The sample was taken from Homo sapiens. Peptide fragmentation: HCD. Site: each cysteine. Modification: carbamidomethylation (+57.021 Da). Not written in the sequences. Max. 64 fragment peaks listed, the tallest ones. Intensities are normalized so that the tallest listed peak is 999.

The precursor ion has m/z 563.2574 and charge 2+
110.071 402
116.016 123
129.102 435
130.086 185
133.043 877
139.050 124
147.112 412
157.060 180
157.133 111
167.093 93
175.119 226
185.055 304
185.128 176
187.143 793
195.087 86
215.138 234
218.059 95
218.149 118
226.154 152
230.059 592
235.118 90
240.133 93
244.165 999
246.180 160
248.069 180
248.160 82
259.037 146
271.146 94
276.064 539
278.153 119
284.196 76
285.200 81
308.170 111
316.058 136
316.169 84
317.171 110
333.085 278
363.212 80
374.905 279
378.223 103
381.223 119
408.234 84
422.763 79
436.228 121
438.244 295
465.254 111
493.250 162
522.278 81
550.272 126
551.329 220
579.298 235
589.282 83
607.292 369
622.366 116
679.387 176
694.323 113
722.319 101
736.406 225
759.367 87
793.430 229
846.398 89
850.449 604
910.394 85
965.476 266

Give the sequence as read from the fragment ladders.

Neutral mass 1124.500 Da (precursor m/z 563.2574, 2+).

y ladder, read from the C-terminal end, beginning with water plus a proton (19.018):
y1 147.112: +128.094 = K
y2 244.165: +97.053 = P
y3 381.223: +137.058 = H
y4 438.244: +57.021 = G
y5 551.329: +113.085 = L/I
y6 622.366: +71.037 = A
y7 679.387: +57.021 = G
y8 736.406: +57.019 = G
y9 793.430: +57.024 = G
y10 850.449: +57.019 = G
y11 965.476: +115.027 = D
End of the y ladder to MH+: 160.03 = C(+57.02)

b ladder, read from the N-terminal end, beginning with a proton (1.007):
b2 276.064: +275.057 = a gap (could be C(+57.02) + D, in either order)
b3 333.085: +57.021 = G

The match is CDGGGGALGHPK (calculated mass 1124.503 Da). The mass differences alone cannot distinguish L from I.

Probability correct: 0.99
Assigned peaks: [(110.071, "Imm-H"), (129.102, "y1-H2O"), (130.086, "y1-NH3"), (133.043, "a1"), (147.112, "y1"), (157.133, "internal-AL-CO"), (167.093, "internal-GH-CO"), (185.128, "internal-AL"), (195.087, "internal-GH"), (226.154, "y2-H2O"), (235.118, "internal-HP"), (244.165, "y2"), (248.069, "a2"), (276.064, "b2"), (308.170, "internal-LGH"), (333.085, "b3"), (363.212, "y3-H2O"), (381.223, "y3"), (438.244, "y4"), (551.329, "y5"), (622.366, "y6"), (679.387, "y7"), (736.406, "y8"), (793.430, "y9"), (850.449, "y10"), (965.476, "y11")]